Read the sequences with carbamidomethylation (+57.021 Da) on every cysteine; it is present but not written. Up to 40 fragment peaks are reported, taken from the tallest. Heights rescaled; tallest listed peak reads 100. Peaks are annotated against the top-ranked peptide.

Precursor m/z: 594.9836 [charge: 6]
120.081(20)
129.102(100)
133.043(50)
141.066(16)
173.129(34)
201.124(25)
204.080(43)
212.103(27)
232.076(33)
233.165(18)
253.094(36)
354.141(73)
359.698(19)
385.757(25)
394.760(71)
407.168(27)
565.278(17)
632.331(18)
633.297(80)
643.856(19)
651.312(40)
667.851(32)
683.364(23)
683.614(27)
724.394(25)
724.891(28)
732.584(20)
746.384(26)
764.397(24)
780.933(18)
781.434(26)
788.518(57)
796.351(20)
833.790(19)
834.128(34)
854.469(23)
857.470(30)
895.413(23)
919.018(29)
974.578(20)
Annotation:
y6 788.52
y6^2 394.76
y8 974.58
y10^2 632.33
y11^2 667.85
y12^2 724.39
y13^2 780.93
y14^2 854.47
y22^3 833.79
y23^3 857.47
b2 253.09
b3 354.14
b6 651.31
b7 764.40
y1-H2O 129.10
b6-H2O 633.30
b7-H2O 746.38
internal LS-CO 173.13
internal LS 201.12
internal AC-CO 204.08
internal AC 232.08
imm(F) 120.08
imm(C(cam)) 133.04
y12^2 isotope 724.89
y13^2 isotope 781.43
y22^3 isotope 834.13
Candidate: DHTPLSLACAGGHVDVVKFLLACEADPFRKLK
Chance of being right: 90%
Monoisotopic mass: 3563.8381 Da | Bonds covered: 13 of 31 | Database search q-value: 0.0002 | Observed mass: 3563.858 Da

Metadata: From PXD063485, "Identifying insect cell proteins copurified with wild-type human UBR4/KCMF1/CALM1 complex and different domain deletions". The origin of the sample is Trichoplusia ni. Conditions of this sample: strain: High Five cells; material: purified recombinant human UBR4/KCMF1/CALM1 complex with copurified insect proteins; extract: HisTrap affinity and size-exclusion purification. Proteolysis: Asp-N. Spectra were recorded on Orbitrap Exploris 480 using HCD fragmentation.